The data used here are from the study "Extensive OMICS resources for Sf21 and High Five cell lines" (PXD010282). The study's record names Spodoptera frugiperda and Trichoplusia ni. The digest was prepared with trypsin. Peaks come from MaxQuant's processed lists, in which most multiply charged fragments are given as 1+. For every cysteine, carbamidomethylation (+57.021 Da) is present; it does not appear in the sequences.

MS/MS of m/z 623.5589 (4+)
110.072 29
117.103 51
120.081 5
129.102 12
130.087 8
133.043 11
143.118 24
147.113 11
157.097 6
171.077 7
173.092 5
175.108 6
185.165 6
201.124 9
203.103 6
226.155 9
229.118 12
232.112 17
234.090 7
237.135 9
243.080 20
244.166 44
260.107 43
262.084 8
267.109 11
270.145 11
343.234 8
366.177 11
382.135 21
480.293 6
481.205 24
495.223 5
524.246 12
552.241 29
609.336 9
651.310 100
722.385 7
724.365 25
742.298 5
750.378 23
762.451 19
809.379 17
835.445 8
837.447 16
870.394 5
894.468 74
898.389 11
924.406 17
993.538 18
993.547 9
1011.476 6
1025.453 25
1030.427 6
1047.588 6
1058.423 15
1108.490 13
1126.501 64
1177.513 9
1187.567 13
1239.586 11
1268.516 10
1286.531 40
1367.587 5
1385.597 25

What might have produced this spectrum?
VCTTDGTHEGVLDIVGIDEHVPK
Confidence in the match: confident, 99%
Alternatives: -

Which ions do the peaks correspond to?
mz,ion
110.07,immonium H
129.10,y1-18
130.09,y1-17
133.04,immonium C(cam)
147.11,y1
226.16,y2-18
232.11,a2
244.17,y2
260.11,b2
343.23,y3
366.18,EHV internal
382.14,DEH internal
480.29,y4
481.21,DEHV internal
495.22,IDEH internal
609.34,y5
724.37,y6
837.45,y7
894.47,y8
993.54,y9
1030.43,a10
1058.42,b10
1187.57,y22-18^2
1367.59,b13-18
1385.60,b13

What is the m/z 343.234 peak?
Peak m/z 343.234 -> y3: the last 3 residues (VPK), charge 1+.

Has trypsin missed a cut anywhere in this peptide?
No missed cleavages.

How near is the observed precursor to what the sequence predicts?
With a calculated m/z of 623.5588, the error comes to +0.2 ppm.